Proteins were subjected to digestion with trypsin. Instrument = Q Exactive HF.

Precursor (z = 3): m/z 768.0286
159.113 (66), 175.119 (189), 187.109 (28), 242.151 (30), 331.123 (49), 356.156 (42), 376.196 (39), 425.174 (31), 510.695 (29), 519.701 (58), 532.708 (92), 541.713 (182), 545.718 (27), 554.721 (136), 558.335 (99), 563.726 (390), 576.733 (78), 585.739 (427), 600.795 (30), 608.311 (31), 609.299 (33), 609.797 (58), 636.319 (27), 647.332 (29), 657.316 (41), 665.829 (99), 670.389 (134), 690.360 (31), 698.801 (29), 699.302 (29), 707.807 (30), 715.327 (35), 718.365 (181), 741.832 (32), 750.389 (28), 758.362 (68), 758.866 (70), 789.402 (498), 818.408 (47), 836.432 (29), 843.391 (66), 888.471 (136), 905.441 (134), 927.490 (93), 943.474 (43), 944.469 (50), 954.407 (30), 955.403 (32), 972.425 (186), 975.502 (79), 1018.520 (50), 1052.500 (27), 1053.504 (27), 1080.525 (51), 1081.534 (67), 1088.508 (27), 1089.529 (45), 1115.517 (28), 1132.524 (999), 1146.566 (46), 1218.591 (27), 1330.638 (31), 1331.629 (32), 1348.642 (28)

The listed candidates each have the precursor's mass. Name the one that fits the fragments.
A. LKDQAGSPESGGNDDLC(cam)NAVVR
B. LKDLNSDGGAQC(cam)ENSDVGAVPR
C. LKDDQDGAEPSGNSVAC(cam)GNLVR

LKDDQDGAEPSGNSVAC(cam)GNLVR (C).

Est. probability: 0.99
Peaks accounted for: 175.119: y1, 356.156: internal PSGN, 558.335: y5, 657.316: y13-NH3^2, 665.829: y13^2, 698.801: b14-H2O^2, 699.302: b14-H2O^2 M+1, 707.807: b14^2, 715.327: b6, 718.365: y6, 789.402: y7, 888.471: y8, 954.407: b9-H2O, 955.403: b9-NH3, 972.425: b9, 975.502: y9, 1146.566: y11